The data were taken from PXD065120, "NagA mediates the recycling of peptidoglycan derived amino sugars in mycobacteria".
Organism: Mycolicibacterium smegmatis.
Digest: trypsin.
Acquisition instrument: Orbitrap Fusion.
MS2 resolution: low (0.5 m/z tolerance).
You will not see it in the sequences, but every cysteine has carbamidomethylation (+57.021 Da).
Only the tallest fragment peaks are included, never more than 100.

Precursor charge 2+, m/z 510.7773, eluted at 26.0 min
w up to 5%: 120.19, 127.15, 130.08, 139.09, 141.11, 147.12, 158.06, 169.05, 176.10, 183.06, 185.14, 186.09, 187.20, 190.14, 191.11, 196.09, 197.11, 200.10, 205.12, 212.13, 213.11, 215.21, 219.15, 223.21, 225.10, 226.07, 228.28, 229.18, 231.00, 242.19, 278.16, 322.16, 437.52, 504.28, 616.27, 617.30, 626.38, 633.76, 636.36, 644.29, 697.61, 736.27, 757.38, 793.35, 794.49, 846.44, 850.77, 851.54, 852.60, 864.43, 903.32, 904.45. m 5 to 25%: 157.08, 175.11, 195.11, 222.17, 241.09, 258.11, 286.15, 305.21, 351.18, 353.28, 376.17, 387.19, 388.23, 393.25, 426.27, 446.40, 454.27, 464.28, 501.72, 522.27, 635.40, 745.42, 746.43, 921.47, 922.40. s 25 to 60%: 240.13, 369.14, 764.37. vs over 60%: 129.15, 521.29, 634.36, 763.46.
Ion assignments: 175.11 = y1; 322.16 = y2; 393.25 = y3; 464.28 = y4; 521.29 = y5; 634.36 = y6; 763.46 = y7; 446.40 = y8²⁺; 258.11 = b2; 387.19 = b3; 157.08 = y1-H2O; 305.21 = y2-NH3; 376.17 = y3-NH3; 504.28 = y5-NH3; 617.30 = y6-NH3; 745.42 = y7-H2O; 240.13 = b2-H2O; 369.14 = b3-H2O; 501.72 = prec-H2O²⁺; 388.23 = b3 isotope; 522.27 = y5 isotope; 635.40 = y6 isotope; 764.37 = y7 isotope
Top candidate: EKEIGAAFR
Confidence: 99%
PTMs: none; Precursor mass error: +0.1 ppm; Share of listed intensity explained: 65%; Backbone bonds with an ion: 8 of 8; Precursor neutral mass: 1019.540 Da